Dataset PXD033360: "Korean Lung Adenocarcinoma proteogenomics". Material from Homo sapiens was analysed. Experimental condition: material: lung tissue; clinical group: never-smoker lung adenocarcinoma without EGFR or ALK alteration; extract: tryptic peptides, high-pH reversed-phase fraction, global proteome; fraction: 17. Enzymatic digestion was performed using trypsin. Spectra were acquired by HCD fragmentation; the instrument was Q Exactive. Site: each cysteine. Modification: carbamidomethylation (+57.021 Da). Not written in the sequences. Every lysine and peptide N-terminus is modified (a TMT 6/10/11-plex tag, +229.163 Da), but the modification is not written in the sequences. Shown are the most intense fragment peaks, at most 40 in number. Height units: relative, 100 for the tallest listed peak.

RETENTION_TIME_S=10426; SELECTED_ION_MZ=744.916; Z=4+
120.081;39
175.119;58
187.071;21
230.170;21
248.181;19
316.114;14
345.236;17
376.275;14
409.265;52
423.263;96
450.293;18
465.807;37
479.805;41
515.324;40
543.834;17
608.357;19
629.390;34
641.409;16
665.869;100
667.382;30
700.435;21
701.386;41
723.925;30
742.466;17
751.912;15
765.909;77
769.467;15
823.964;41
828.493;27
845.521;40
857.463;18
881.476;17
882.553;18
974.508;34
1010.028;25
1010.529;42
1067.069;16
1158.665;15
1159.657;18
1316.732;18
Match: RLFAQLAGEDAEISAFELQTILRR 0.90
Modified residues: only the fixed ones
Chemical formula: C130[13C]4H219N36[15N]O39
Calculated mass: 2975.6395 Da
Explained intensity: 82%
Protein match: Calpain-2 catalytic subunit (CAPN2, P17655)
Protein positions: 536-559
Organism: Homo sapiens
Precursor neutral mass: 2975.635 Da
Stretches of unproven order: R1-Q5, S14-E17, L18-R23
Assigned peaks: 175.119 y1+, 450.293 y7++, 667.382 y11++, 723.925 y12++, 823.964 y14++, 881.476 y15++, 974.508 y17++, 1010.028 y18++, 845.521 b5+, 423.263 b5++, 479.805 b6++, 515.324 b7++, 543.834 b8++, 608.357 b9++, 665.869 b10++, 701.386 b11++, 765.909 b12++, 641.409 y5-NH3+, 769.467 y6-NH3+, 882.553 y7-NH3+, 1158.665 y9-NH3+, 1316.732 y11-NH3+, 629.390 b3-NH3+, 700.435 b4-NH3+, 828.493 b5-NH3+, 187.071 internal GE, 316.114 internal EDA, 120.081 imm F, 230.170 tag ion, 1010.529 y18++ 13C